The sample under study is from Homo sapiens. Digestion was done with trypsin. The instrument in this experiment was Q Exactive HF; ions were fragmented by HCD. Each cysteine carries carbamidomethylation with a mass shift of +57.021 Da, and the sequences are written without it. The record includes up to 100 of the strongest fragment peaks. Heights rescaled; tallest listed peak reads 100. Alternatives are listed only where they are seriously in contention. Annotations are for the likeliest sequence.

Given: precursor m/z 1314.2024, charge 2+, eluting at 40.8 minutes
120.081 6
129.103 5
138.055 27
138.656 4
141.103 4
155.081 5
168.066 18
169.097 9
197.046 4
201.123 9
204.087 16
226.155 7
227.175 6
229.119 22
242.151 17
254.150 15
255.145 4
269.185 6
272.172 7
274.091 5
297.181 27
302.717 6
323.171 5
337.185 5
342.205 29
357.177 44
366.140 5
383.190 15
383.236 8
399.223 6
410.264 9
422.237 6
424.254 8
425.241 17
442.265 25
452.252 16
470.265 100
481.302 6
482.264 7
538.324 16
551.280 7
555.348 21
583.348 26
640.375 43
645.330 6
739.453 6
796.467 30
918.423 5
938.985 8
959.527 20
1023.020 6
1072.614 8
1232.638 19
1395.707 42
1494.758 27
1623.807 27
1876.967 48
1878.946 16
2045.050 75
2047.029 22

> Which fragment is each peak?
272.172 y2, 640.375 y6, 739.453 y7, 796.467 y8, 959.527 y9, 1072.614 y10, 1232.638 y11, 1395.707 y12, 1494.758 y13, 1623.807 y14, 1876.967 y17, 938.985 y17²⁺, 1023.020 y19²⁺, 229.119 b2, 342.205 b3, 470.265 b5, 583.348 b6, 2045.050 b20, 255.145 y2-NH3, 452.252 b5-H2O, 201.123 a2, 442.265 a5, 555.348 a6, 141.103 int(PA-CO), 155.081 int(PG), 169.097 int(PA), 227.175 int(LL), 242.151 int(LAG), 254.150 int(PGV), 323.171 int(PAPG), 383.190 int(PGVE), 422.237 int(PAPGV), 482.264 int(PGVEV), 551.280 int(PAPGVE)

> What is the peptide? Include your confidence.
DLLAGLPAPGVEVYCLYGVGLPTPR
Est. probability: 99%

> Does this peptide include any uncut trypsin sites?
It has none.

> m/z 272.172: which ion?
The m/z 272.172 peak is y2, meaning the last 2 residues (PR), charge 1+.